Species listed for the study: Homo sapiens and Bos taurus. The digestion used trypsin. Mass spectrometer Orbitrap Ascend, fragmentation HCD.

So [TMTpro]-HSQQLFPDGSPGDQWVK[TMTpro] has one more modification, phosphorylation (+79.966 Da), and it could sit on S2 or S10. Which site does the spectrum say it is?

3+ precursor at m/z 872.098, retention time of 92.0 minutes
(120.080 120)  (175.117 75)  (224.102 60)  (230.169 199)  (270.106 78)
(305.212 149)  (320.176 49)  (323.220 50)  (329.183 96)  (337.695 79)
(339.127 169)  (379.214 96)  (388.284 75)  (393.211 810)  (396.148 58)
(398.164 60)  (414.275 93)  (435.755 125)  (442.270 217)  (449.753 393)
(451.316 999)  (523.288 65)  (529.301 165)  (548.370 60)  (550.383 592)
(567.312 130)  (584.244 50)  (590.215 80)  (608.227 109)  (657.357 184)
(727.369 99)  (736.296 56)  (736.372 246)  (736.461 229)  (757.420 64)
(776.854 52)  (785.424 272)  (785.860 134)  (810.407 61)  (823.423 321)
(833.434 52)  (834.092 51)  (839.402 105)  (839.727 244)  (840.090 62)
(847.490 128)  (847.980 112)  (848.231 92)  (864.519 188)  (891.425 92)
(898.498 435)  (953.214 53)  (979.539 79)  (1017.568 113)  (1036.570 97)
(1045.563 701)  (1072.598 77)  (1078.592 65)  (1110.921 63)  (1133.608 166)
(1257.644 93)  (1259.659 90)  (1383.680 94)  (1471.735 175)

Position of the modification: S10. Written out: [TMTpro]-HSQQLFPDGS[Phospho]PGDQWVK[TMTpro]. b4 2+ at 393.211, b5 at 898.498 and b6 at 1045.563 can be explained by S10 but not by S2.

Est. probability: 99%
Matched peaks: 451.316 (y1); 393.211 (b4 2+); 1045.563 (b6); 550.383 (y2); 898.498 (b5); 449.753 (b5 2+); 736.372 (y11-H3PO4 2+); 736.461 (y3); 442.270 (b1); 864.519 (y4); 657.357 (b3); 1471.735 (y11-H3PO4); 1133.608 (y7); 529.301 (b2); 305.212 (whole tag); 567.312 (y7 2+); 847.490 (y4-NH3); 120.080 (imm F); 1017.568 (a6); 1036.570 (y6); 329.183 (b3 2+); 1383.680 (b10-H3PO4); 1257.644 (b8); 414.275 (a1); 1259.659 (y9-H3PO4); 979.539 (y5); 270.106 (PDG internal); 523.288 (b6 2+); 398.164 (PGDQ internal); 776.854 (y11-NH3 2+); 584.244 (PGDQW internal); 320.176 (b3-H2O 2+)